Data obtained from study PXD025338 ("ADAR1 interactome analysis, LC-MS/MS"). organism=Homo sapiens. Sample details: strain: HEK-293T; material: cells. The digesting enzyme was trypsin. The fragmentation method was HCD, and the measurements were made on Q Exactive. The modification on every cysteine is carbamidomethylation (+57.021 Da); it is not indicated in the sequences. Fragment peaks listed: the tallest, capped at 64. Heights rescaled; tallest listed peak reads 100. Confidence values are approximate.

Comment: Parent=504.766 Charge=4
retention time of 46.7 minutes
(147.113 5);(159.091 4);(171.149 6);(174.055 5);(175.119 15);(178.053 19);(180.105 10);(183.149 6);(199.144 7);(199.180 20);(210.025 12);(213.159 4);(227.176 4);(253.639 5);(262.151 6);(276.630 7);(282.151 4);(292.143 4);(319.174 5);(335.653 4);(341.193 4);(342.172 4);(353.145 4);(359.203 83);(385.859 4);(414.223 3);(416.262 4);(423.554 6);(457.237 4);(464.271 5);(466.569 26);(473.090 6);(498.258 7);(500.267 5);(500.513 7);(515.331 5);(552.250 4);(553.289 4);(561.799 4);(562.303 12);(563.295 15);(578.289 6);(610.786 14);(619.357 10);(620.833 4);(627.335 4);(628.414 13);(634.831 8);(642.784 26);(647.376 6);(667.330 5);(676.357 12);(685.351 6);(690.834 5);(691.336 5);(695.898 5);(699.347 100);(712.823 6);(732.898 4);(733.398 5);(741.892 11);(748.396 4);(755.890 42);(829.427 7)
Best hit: HREEIGNRYIEIFPSR
Confidence: 99%
Mods: none; Explained intensity: 59%; Bonds covered: 9 of 15; Protein match: G-rich sequence factor 1 (GRSF1, Q12849); Species: Homo sapiens; Measured neutral mass: 2015.035 Da; Residues whose order the peaks leave open: H1-E4, G6-Y9
Ion assignments: 175.119 [y1], 180.105 [y3++], 253.639 [y4++], 262.151 [y2], 276.630 [b4++], 341.193 [y3-H2O], 342.172 [y3-NH3], 359.203 [y3], 385.859 [b9+++], 423.554 [b10+++], 466.569 [b11+++], 500.267 [parent-H2O++++], 500.513 [parent-NH3++++], 552.250 [b4], 553.289 [b13+++], 578.289 [b9++], 619.357 [y5], 634.831 [b10++], 676.357 [y11++], 690.834 [b11-NH3++], 691.336 [b11-NH3++ M+1], 699.347 [b11++], 732.898 [y12++], 733.398 [y12++ M+1], 748.396 [y6], 755.890 [b12++], 829.427 [b13++]